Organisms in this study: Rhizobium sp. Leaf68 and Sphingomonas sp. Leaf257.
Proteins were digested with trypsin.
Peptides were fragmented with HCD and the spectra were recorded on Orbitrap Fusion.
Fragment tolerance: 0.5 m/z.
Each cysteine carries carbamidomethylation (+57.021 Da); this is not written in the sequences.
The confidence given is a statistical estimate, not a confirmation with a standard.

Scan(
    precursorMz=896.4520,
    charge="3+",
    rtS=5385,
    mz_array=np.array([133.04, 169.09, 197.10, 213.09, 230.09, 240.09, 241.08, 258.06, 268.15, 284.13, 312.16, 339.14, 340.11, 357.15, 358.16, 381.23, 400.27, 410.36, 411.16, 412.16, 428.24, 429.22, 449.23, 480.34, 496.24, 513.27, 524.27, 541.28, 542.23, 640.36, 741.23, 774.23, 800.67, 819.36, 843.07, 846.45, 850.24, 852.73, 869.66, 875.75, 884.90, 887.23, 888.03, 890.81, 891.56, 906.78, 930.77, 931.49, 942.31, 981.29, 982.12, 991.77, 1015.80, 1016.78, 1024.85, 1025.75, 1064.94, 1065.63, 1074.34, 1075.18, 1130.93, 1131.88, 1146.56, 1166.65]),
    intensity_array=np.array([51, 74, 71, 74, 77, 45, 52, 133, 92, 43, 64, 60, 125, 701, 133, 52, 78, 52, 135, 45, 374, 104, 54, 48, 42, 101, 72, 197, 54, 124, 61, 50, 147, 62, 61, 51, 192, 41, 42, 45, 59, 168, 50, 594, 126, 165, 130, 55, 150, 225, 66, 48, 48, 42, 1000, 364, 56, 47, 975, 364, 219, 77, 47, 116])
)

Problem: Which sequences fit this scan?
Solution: CPVALVSTSPEREDTILVRDPFAD
Confidence: 99%

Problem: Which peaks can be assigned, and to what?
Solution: 449.23 [y4+] | 819.36 [y7+] | 1146.56 [y10+] | 887.23 [y15++] | 930.77 [y16++] | 981.29 [y17++] | 1024.85 [y18++] | 1074.34 [y19++] | 1130.93 [y20++] | 258.06 [b2+] | 357.15 [b3+] | 428.24 [b4+] | 541.28 [b5+] | 640.36 [b6+] | 240.09 [b2-H2O+] | 339.14 [b3-H2O+] | 340.11 [b3-NH3+] | 411.16 [b4-NH3+] | 133.04 [a1+] | 230.09 [a2+] | 513.27 [a5+] | 890.81 [parent-H2O+++] | 358.16 [b3+ isotope] | 412.16 [b4-NH3+ isotope] | 429.22 [b4+ isotope] | 542.23 [b5+ isotope]

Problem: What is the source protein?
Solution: Adenylosuccinate synthetase (purA, A0ABU5LM32, Sphingomonas sanguinis), residues 406 to 429 (shared; other genes: 1).

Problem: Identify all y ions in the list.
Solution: y4, y7, y10, y15, y16, y17, y18, y19 and y20.

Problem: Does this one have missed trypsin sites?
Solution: Total missed: 2 (after R12 and R19).